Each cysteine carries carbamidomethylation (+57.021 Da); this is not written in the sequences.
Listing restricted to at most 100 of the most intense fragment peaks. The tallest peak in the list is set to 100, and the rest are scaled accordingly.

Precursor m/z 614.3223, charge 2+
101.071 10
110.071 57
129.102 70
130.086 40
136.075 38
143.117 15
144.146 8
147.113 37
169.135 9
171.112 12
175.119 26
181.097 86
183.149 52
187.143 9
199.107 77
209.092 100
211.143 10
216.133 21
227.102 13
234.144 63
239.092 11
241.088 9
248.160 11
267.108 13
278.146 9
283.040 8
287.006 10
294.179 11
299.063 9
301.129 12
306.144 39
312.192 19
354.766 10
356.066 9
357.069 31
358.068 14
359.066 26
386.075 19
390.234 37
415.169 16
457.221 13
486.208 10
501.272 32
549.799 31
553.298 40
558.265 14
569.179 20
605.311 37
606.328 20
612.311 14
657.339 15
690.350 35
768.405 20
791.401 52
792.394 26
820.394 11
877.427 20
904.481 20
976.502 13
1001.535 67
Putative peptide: EPPLTHYGVSK
Confidence in the match: firm
Molecular formula: C56H86N14O17
Calculated monoisotopic mass: 1226.6295 Da
Backbone bonds with an ion: 9 of 10
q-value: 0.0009
Measured neutral mass: 1226.630 Da
Marked peaks:
mz,ion
209.092,b2-H2O
199.107,a2
129.102,y1-H2O
1001.535,y9
234.144,y2
110.071,imm. H
183.149,PL-CO internal
791.401,y7
130.086,y1-NH3
553.298,y5
306.144,b3-H2O
136.075,imm. Y
147.113,y1
605.311,parent-H2O 2+
390.234,y4
690.350,y6
501.272,y9 2+
549.799,y10 2+
216.133,y2-H2O
904.481,y8
877.427,b8-H2O
312.192,PLT internal
657.339,b6-H2O
612.311,PLTHY internal
457.221,HYGV internal
227.102,b2
301.129,HY internal
820.394,b7-H2O
294.179,PLT-H2O internal
211.143,PL internal

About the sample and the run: Cleaved with trypsin. Tandem mass spectra were obtained on Q Exactive HF by means of HCD fragmentation.